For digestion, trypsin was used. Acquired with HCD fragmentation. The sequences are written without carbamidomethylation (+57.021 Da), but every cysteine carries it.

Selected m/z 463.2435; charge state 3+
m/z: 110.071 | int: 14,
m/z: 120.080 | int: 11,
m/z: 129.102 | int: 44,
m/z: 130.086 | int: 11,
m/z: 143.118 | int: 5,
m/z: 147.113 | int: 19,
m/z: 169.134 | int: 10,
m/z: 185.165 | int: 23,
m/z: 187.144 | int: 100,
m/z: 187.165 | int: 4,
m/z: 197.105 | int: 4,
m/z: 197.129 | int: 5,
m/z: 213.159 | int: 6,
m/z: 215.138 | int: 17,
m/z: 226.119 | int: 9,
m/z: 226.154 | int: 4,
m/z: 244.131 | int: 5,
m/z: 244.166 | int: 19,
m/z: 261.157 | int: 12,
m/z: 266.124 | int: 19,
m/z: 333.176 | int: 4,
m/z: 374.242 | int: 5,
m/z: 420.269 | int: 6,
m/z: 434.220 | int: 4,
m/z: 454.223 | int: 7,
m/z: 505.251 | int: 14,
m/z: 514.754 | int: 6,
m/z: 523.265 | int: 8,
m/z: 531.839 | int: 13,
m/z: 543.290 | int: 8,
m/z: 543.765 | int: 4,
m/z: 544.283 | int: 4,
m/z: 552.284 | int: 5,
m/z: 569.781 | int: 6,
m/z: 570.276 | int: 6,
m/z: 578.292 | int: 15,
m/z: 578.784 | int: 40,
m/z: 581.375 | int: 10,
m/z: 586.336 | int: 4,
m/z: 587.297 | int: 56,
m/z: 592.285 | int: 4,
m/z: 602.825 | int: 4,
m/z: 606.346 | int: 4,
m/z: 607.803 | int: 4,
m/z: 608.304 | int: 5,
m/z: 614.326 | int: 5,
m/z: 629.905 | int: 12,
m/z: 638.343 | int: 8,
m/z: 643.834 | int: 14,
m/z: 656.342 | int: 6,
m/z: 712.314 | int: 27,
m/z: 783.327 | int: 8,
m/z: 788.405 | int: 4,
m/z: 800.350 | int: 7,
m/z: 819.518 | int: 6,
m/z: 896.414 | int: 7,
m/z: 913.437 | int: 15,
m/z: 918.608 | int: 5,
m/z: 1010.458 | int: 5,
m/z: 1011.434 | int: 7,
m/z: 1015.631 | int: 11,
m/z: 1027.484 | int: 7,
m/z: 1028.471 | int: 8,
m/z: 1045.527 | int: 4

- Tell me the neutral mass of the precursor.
  The m/z less the proton mass (1.00728), all multiplied by 3, is 1386.709 Da.

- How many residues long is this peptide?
  11 amino acid residues.

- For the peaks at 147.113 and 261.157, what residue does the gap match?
  The residue mass of asparagine (N) is 114.043, which matches the gap of 114.044.

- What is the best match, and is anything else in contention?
  1) TLQQEREELNK | firm

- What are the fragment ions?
  y1-18 (129.102), y1-17 (130.086), y1 (147.113), a2 (187.144), b2-18 (197.129), b2 (215.138), y2-17 (244.131), y2 (261.157), y3 (374.242), b7-18^2 (434.220), b4-17 (454.223), y8-17^2 (514.754), y8^2 (523.265), y9-18^2 (578.292), y9-17^2 (578.784), y9^2 (587.297), y5-18 (614.326), y10^2 (643.834), y8 (1045.527)